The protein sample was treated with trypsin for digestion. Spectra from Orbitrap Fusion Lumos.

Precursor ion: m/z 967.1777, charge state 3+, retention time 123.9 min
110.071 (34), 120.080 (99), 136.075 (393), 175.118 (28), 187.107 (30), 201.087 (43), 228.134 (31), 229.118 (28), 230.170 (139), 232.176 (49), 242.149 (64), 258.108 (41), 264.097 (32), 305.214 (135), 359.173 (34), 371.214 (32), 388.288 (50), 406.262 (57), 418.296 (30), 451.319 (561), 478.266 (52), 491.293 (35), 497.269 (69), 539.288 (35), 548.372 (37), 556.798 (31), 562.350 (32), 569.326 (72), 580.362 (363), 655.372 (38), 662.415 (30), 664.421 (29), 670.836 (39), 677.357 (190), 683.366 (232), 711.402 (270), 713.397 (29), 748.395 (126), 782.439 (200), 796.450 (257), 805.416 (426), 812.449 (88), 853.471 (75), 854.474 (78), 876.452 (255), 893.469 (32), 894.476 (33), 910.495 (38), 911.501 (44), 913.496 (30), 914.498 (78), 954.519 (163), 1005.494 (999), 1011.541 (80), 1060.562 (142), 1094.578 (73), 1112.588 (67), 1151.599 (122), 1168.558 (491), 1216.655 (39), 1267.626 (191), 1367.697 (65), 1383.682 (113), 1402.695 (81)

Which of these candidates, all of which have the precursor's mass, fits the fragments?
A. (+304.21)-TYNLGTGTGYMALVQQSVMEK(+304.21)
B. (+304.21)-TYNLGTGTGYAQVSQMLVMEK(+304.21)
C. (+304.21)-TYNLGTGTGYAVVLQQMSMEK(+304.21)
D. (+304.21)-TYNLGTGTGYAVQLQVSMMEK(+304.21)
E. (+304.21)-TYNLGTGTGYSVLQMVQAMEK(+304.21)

The answer is E. Ion types: b and y; matched: 12 for A, 12 for B, 12 for C, 12 for D and 14 for E.

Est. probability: 99%
Fragment matches:
* 451.319 = y1
* 136.075 = Imm-Y
* 580.362 = y2
* 711.402 = y3
* 796.450 = b4
* 683.366 = b3
* 782.439 = y4
* 954.519 = b6
* 305.214 = intact tag
* 1151.599 = b9-H2O
* 1011.541 = b7
* 854.474 = b5 iso1
* 853.471 = b5
* 1094.578 = b8-H2O
* 569.326 = b2
* 1112.588 = b8
* 242.149 = LQ internal
* 406.262 = b1
* 655.372 = a3
* 910.495 = y5
* 359.173 = QMV internal
* 894.476 = y13++
* 562.350 = y2-H2O
* 893.469 = y5-NH3
* 228.134 = NL internal
* 187.107 = SV internal
Looks chimeric with: (+304.21)-WGEAGAEYVVESTGVFTTMEK(+304.21), 3+, precursor 967.16. Ions: b3 677.357, b4 748.395, b5 805.416, y4 812.449, b6 876.452, y5 913.496, b7 1005.494, y6 1060.562, b8 1168.558, y8 1216.655, b9 1267.626